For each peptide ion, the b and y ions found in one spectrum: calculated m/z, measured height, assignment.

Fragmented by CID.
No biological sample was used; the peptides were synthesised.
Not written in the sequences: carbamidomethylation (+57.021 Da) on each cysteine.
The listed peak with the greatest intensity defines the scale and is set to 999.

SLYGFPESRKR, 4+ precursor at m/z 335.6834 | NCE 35
(152.111, 1) = y2++
(153.777, 3) = y3+++
(175.119, 46) = y1
(182.787, 19) = y4+++
(201.123, 92) = b2
(225.801, 3) = y5+++
(230.161, 1) = y3++
(258.152, 303) = y6+++
(273.677, 58) = y4++
(303.214, 3) = y2
(307.175, 19) = y7+++
(326.182, 56) = y8+++
(364.187, 12) = b3
(380.537, 999) = y9+++
(386.725, 795) = y6++
(418.231, 28) = y10+++
(421.208, 211) = b4
(459.315, 18) = y3
(460.259, 34) = y7++
(488.770, 41) = y8++
(519.256, 3) = b9++
(546.347, 3) = y4
(568.277, 21) = b5
(570.301, 10) = y9++
(626.844, 1) = y10++

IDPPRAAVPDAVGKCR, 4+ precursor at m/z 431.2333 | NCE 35
(155.086, 1) = y3+++
(175.119, 1) = y1
(207.116, 1) = y5+++
(229.118, 58) = b2
(230.795, 1) = y6+++
(232.126, 1) = y3++
(260.637, 1) = y4++
(290.166, 1) = b5++
(301.489, 1) = y8+++
(310.171, 1) = y5++
(325.685, 1) = b6++
(326.171, 1) = b3
(335.150, 1) = y2
(345.689, 12) = y6++
(358.190, 1) = y10+++
(361.203, 1) = b7++
(381.869, 1) = y11+++
(410.737, 2) = b8++
(423.224, 1) = b4
(451.729, 10) = y8++
(459.264, 1) = b9++
(463.245, 1) = y3
(463.261, 1) = b14+++
(466.254, 9) = y13+++
(498.605, 999) = y14+++
(501.263, 2) = y9++
(516.605, 2) = b15+++
(516.777, 2) = b10++
(520.266, 3) = y4
(536.947, 103) = y15+++
(552.296, 1) = b11++
(572.301, 1) = y11++
(579.325, 1) = b5
(601.830, 1) = b12++
(619.334, 1) = y5
(630.341, 1) = b13++
(650.351, 1) = y12++
(650.362, 1) = b6
(690.372, 1) = y6
(721.399, 1) = b7
(805.398, 1) = y7
(820.468, 1) = b8
(902.451, 1) = y8

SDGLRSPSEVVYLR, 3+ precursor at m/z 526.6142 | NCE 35
(175.119, 45) = y1
(203.066, 88) = b2
(226.137, 13) = y3++
(260.088, 24) = b3
(265.140, 3) = b5++
(275.671, 72) = y4++
(288.203, 96) = y2
(308.656, 4) = b6++
(325.205, 117) = y5++
(357.182, 17) = b7++
(373.172, 39) = b4
(389.727, 32) = y6++
(400.698, 31) = b8++
(433.243, 18) = y7++
(451.266, 806) = y3
(465.220, 310) = b9++
(481.769, 48) = y8++
(514.754, 861) = b10++
(529.273, 4) = b5
(550.335, 839) = y4
(564.288, 493) = b11++
(603.336, 249) = y10++
(616.305, 16) = b6
(645.820, 41) = b12++
(649.403, 206) = y5
(688.388, 999) = y12++
(702.362, 50) = b13++
(713.358, 6) = b7
(745.902, 43) = y13++
(778.446, 44) = y6
(800.390, 53) = b8
(865.478, 17) = y7
(929.432, 148) = b9
(962.531, 2) = y8
(1028.501, 65) = b10
(1127.569, 4) = b11

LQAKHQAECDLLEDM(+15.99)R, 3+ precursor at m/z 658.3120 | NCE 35
(219.094, 1) = y3++
(221.145, 1) = b4++
(242.150, 79) = b2
(283.616, 2) = y4++
(289.674, 3) = b5++
(313.187, 30) = b3
(322.154, 337) = y2
(340.158, 2) = y5++
(353.703, 19) = b6++
(389.222, 65) = b7++
(396.700, 12) = y6++
(437.181, 95) = y3
(441.282, 14) = b4
(453.743, 117) = b8++
(454.213, 117) = y7++
(533.759, 155) = b9++
(534.228, 155) = y8++
(566.224, 340) = y4
(578.341, 21) = b5
(591.272, 368) = b10++
(598.750, 9) = y9++
(634.268, 80) = y10++
(647.814, 386) = b11++
(679.308, 357) = y5
(698.298, 26) = y11++
(704.356, 371) = b12++
(706.399, 50) = b6
(766.827, 117) = y12++
(768.877, 160) = b13++
(777.437, 50) = b7
(792.392, 191) = y6
(826.391, 999) = b14++
(830.875, 88) = y13++
(866.393, 579) = y14++
(899.909, 25) = b15++
(906.479, 59) = b8
(907.419, 141) = y7
(930.422, 21) = y15++
(1066.510, 8) = b9
(1067.450, 92) = y8
(1181.537, 16) = b10
(1196.492, 35) = y9
(1267.529, 11) = y10
(1294.621, 5) = b11
(1395.588, 4) = y11
(1407.705, 1) = b12

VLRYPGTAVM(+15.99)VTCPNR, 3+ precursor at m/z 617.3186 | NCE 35
(175.119, 8) = y1
(185.134, 20) = b3++
(213.160, 24) = b2
(266.666, 7) = b4++
(273.626, 22) = y4++
(289.162, 18) = y2
(315.192, 21) = b5++
(324.150, 49) = y5++
(343.703, 22) = b6++
(369.261, 109) = b3
(373.684, 51) = y6++
(386.215, 293) = y3
(394.227, 16) = b7++
(429.745, 103) = b8++
(447.202, 178) = y7++
(479.279, 326) = b9++
(496.736, 138) = y8++
(532.255, 156) = y9++
(532.324, 156) = b4
(546.245, 396) = y4
(552.797, 246) = b10++
(582.779, 248) = y10++
(602.331, 999) = b11++
(611.289, 337) = y11++
(629.377, 28) = b5
(647.293, 485) = y5
(652.855, 283) = b12++
(659.816, 64) = y12++
(732.871, 360) = b13++
(741.347, 97) = y13++
(746.361, 332) = y6
(781.397, 73) = b14++
(787.446, 77) = b7
(819.398, 112) = y14++
(838.418, 116) = b15++
(858.483, 85) = b8
(893.397, 219) = y7
(957.552, 100) = b9
(992.465, 28) = y8
(1063.502, 16) = y9
(1104.587, 64) = b10
(1203.655, 13) = b11
(1221.571, 2) = y11
(1304.703, 5) = b12

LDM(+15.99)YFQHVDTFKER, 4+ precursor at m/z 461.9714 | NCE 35
(175.119, 50) = y1
(216.632, 19) = y3++
(227.462, 8) = y5+++
(229.118, 322) = b2
(290.166, 45) = y4++
(304.162, 90) = y2
(340.690, 705) = y5++
(344.514, 171) = y8+++
(376.154, 105) = b3
(387.200, 32) = y9+++
(398.203, 91) = y6++
(432.257, 195) = y3
(436.223, 309) = y10+++
(447.738, 323) = y7++
(476.205, 48) = b7++
(490.577, 7) = y11+++
(514.575, 6) = b12+++
(516.267, 772) = y8++
(525.739, 21) = b8++
(539.217, 49) = b4
(580.296, 209) = y9++
(583.253, 371) = b9++
(633.777, 48) = b10++
(653.831, 598) = y10++
(680.373, 59) = y5
(686.285, 73) = b5
(707.311, 12) = b11++
(735.362, 999) = y11++
(771.358, 6) = b12++
(795.400, 106) = y6
(808.880, 5) = y12++
(814.344, 43) = b6
(866.393, 1) = y13++
(894.468, 20) = y7
(951.403, 2) = b7
(1031.527, 8) = y8
(1050.471, 1) = b8
(1165.498, 1) = b9
(1266.546, 2) = b10